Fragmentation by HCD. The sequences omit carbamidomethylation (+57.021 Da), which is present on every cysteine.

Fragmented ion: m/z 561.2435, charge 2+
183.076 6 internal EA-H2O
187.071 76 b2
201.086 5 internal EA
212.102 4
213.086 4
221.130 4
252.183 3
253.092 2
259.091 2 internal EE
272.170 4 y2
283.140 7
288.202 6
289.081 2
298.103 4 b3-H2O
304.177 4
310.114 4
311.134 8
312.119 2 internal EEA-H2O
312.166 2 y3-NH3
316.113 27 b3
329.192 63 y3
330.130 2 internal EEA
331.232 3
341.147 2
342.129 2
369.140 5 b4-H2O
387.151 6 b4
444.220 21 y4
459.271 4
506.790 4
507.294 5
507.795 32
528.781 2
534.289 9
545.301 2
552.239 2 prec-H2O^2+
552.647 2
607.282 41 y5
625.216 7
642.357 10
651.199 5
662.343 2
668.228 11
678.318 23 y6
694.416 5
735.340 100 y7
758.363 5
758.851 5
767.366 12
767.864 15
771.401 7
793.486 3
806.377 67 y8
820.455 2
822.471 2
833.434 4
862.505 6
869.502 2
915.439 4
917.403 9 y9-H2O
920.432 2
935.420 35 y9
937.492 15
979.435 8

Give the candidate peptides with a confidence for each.
GEEAGAYDGPR [99%]

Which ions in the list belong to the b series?
b2, b3 and b4.

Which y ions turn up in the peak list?
y2, y3, y4, y5, y6, y7, y8 and y9.